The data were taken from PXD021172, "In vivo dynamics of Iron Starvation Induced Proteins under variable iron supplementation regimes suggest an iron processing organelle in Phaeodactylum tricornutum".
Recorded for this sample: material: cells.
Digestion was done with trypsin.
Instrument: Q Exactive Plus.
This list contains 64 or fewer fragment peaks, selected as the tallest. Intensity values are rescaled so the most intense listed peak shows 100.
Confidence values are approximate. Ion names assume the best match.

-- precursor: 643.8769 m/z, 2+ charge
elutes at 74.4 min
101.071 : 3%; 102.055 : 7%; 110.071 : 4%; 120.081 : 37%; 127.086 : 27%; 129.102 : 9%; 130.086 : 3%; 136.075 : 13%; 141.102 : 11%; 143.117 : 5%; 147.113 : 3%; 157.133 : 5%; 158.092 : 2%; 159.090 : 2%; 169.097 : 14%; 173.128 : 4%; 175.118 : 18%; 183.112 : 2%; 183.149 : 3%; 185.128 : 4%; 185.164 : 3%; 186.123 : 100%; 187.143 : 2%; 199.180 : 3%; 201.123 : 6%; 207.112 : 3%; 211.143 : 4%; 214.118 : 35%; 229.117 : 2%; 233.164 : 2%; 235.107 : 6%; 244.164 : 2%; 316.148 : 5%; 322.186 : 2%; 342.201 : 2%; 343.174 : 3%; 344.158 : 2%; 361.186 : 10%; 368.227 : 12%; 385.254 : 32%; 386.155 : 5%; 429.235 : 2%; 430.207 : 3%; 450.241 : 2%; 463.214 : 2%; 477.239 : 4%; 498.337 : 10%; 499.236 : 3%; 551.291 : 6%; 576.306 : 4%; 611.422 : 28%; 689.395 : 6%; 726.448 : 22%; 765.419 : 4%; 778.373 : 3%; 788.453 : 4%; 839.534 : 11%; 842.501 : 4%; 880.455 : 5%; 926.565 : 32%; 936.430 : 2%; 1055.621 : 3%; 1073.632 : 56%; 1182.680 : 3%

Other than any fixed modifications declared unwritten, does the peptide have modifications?
None to report.

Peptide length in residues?
The peptide is 11 residues long.

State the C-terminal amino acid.
R, arginine.

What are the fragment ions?
175.118 y1, 385.254 y3, 498.337 y4, 611.422 y5, 726.448 y6, 839.534 y7, 926.565 y8, 1073.632 y9, 214.118 b2, 361.186 b3, 158.092 y1-NH3, 368.227 y3-NH3, 1055.621 y9-H2O, 343.174 b3-H2O, 344.158 b3-NH3, 430.207 b4-H2O, 186.123 a2, 173.128 internal SL-CO, 183.112 internal SL-H2O, 183.149 internal IP-CO, 201.123 internal SL, 207.112 internal FS-CO, 211.143 internal IP, 229.117 internal LD, 235.107 internal FS, 316.148 internal SLD, 342.201 internal LDL, 429.235 internal SLDL, 463.214 internal FSLD, 120.081 Imm-F

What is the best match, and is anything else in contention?
NVFSLDLIPIR
Probability correct: 99%

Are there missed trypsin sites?
There are none.

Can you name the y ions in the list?
y1, y3, y4, y5, y6, y7, y8 and y9.

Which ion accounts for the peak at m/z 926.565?
What appears at m/z 926.565 is y8, namely the last 8 residues (SLDLIPIR), charge 1+.

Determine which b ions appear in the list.
b2 and b3.